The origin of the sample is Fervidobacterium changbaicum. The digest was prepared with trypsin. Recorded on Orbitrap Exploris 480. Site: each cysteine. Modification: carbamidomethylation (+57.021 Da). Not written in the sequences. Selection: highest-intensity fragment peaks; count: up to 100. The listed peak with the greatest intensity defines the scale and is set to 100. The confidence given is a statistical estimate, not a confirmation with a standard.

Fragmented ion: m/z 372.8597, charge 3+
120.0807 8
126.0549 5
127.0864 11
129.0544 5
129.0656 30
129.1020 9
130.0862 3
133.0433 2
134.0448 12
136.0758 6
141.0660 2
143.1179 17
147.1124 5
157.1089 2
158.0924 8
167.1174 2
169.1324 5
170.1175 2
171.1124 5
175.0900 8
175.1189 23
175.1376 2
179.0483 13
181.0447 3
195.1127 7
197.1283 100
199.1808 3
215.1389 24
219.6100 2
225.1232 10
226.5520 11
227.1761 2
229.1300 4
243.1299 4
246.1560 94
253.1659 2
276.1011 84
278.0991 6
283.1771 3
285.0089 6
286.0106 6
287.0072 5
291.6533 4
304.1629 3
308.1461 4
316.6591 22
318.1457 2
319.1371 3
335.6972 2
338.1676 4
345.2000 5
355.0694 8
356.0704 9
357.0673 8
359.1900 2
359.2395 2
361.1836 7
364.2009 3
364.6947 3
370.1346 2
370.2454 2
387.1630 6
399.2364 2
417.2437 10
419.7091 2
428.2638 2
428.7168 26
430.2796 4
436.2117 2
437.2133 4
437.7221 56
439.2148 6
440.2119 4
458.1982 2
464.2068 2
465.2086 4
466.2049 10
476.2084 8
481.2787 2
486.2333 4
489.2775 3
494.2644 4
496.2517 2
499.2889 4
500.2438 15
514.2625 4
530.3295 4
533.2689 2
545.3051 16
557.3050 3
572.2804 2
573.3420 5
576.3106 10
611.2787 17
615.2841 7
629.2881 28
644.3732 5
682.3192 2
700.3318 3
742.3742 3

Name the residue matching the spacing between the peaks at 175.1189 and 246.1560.
The separation is 71.0371, consistent with alanine (A) at residue mass 71.0371.

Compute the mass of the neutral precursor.
1115.557 Da; that is (m/z − 1.00728) times 3.

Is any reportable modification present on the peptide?
None.

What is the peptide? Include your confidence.
EIEIRDDAR 99%

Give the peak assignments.
y1+ 175.1189, y2+ 246.1560, y3+ 361.1836, y4+ 476.2084, y5++ 316.6591, y7++ 437.7221, y8++ 494.2644, b7++ 436.2117, y1-H2O+ 157.1089, y1-NH3+ 158.0924, y2-NH3+ 229.1300, y4-H2O+ 458.1982, y5-NH3+ 615.2841, y5-NH3++ 308.1461, y7-H2O++ 428.7168, b2-H2O+ 225.1232, a2+ 215.1389, internal-RDD 387.1630, internal-EIR 399.2364, internal-IRDD 500.2438, internal-EIRD 514.2625

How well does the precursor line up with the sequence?
The deviation from the calculated m/z of 372.8596 is +0.2 ppm.

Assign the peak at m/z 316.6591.
m/z 316.6591 is y5++: the last 5 residues (RDDAR), charge 2+.